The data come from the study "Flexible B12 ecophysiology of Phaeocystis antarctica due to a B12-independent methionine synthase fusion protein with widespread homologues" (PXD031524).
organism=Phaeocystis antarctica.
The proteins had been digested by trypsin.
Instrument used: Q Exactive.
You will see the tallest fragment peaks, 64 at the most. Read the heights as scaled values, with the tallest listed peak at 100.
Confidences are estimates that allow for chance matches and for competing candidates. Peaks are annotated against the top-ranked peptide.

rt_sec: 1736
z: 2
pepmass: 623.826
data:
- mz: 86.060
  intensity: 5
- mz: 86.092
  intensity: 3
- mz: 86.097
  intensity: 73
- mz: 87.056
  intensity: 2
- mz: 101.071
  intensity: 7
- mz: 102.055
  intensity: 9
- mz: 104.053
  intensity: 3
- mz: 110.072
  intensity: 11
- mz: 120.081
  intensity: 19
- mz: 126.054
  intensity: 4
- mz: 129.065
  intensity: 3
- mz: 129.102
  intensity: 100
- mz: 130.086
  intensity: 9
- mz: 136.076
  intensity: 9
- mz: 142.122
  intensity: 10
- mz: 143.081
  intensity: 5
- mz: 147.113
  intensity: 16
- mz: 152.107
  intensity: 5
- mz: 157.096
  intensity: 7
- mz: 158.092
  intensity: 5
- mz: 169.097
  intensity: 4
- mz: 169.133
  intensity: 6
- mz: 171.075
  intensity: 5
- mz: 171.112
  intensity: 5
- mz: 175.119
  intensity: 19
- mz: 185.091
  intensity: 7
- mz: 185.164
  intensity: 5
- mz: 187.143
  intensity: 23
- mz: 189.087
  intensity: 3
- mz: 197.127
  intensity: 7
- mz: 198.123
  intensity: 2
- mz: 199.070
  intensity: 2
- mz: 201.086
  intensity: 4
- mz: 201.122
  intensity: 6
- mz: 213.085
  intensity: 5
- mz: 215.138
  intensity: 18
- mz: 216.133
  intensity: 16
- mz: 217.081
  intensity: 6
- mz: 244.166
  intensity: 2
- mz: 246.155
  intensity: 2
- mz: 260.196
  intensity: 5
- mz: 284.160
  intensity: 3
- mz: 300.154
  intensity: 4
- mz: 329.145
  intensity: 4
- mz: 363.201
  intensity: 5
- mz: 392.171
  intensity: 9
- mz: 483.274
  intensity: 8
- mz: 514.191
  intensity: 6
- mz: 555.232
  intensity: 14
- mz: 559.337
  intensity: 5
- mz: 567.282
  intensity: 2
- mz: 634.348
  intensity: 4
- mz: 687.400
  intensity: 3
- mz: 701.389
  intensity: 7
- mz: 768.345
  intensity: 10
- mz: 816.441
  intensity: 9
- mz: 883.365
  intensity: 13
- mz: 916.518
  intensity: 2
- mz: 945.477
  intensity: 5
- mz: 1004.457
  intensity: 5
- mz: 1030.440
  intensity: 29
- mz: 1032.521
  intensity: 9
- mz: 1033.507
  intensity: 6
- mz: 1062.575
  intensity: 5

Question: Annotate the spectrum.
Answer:
y1	147.113
y2	260.196
y5	559.337
y6	687.400
y7	816.441
y8	945.477
y9	1032.521
y10(2+)	567.282
b2	215.138
y1-H2O	129.102
y1-NH3	130.086
b2-H2O	197.127
b3-H2O	284.160
a2	187.143
internal AEV	300.154
internal EQA	329.145
L/I immonium	86.097
Q immonium	101.071
E immonium	102.055

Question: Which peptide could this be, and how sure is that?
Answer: LTSEEQAEVIK, 90%

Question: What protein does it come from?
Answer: Glucosylceramidase (PANT1444_LOCUS3493, A0A7S0E3W1), residues 83 to 93.

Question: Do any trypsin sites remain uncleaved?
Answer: Zero missed sites.